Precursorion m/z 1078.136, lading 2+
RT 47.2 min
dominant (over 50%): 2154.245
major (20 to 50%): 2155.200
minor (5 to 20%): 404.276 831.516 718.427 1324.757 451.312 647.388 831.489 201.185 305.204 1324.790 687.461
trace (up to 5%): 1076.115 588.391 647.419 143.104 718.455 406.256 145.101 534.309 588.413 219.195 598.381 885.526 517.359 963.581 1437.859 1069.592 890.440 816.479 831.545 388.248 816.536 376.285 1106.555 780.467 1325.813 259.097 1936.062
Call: (itraq8)-TQLALPTQISSLFK(itraq8) (0.99)
Elemental formula: C85[13C]14H167N23[15N]2O27 | Monoisotopic mass: 2154.2874 Da | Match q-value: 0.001 | Residues the ladder does not order: P6-I9, S10-L12
Peaks accounted for: 831.516 -> b5 | 718.427 -> b4 | 451.312 -> y1 | 647.388 -> b3 | 1324.790 -> y9 | 406.256 -> b1 | 534.309 -> b2 | 598.381 -> y2 | 885.526 -> y5 | 1437.859 -> y10

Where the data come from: The sample is from Arachis hypogaea. Recorded for this sample: run type: fraction series; material: shell; extract: high-pH reversed-phase peptide fraction; itraq channels: mixed treatment conditions. Proteins were cut into peptides with trypsin. Tandem mass spectra were obtained on TripleTOF 5600.